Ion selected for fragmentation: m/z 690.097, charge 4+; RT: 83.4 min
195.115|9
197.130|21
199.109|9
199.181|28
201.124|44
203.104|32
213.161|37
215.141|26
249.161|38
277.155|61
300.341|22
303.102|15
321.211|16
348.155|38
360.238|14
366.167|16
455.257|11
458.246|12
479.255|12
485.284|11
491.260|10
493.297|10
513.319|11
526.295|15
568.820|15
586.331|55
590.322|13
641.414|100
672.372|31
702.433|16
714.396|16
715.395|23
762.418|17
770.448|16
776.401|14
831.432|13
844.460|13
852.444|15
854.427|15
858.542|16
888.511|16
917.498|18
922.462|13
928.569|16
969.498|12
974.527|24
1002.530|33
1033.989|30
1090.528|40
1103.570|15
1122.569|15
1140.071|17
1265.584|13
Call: TTYLVLDEADRMLDM[+15.9949]GFEPQIRK
Certainty: moderate, 70%
Other candidates: TTYLVLDEADRM[+15.9949]LDMGFEPQIRK, very low, 20%
Taxon: Mus musculus; Neutral mass: 2756.359 Da
Assigned peaks for the leading candidate: y5 641.414, y5++ 321.211, y6 770.448, y8 974.527, y17++ 1033.989, y18++ 1090.528, y19++ 1140.071, b2 203.104, b3 366.167, b4 479.255, y9-H2O 1103.570, b3-H2O 348.155

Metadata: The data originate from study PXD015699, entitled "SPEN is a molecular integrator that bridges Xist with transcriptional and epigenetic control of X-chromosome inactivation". The sample analysed here came from Mus musculus. Sample details: material: nuclear extract; extract: GFP-trap immunoprecipitate. Peptides were generated by digestion with trypsin. The mass spectrometer used was Q Exactive HF-X, with HCD as the fragmentation method.